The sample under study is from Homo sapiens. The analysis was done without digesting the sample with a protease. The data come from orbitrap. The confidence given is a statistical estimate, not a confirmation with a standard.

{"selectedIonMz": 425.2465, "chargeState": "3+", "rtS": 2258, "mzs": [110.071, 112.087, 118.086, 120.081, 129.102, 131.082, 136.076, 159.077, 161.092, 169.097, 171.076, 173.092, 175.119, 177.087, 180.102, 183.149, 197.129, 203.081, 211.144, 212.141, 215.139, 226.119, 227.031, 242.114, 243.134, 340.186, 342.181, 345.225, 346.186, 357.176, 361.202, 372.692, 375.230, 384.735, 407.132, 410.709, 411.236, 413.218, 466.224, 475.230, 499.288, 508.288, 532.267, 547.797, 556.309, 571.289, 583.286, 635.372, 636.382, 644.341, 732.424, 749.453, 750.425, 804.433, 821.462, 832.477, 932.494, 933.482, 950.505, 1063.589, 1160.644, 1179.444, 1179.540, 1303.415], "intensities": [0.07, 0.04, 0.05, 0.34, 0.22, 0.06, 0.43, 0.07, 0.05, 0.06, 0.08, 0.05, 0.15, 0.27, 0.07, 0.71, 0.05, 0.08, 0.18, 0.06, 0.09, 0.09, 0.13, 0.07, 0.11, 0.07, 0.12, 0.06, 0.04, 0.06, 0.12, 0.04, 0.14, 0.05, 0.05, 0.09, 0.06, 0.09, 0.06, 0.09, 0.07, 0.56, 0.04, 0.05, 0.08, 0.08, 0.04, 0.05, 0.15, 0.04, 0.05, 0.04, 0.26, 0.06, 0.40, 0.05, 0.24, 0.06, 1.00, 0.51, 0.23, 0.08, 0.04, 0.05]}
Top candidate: LPIEANKYRVA
Match probability: 0.99
Elemental formula: C58H96N16O16; Matched intensity: 58%; Backbone bonds with an ion: 8 of 10; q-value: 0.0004; Taxon: Homo sapiens
Annotated peaks: 345.225: y(3), 508.288: y(4), 636.382: y(5), 750.425: y(6), 821.462: y(7), 411.236: y(7)^2, 950.505: y(8), 1063.589: y(9), 1160.644: y(10), 211.144: b(2), 804.433: y(7)-NH3, 932.494: y(8)-H2O, 933.482: y(8)-NH3, 183.149: a(2), 215.139: int. IE-CO, 243.134: int. IE, 340.186: int. PIE, 112.087: imm. R-NH3, 136.076: imm. Y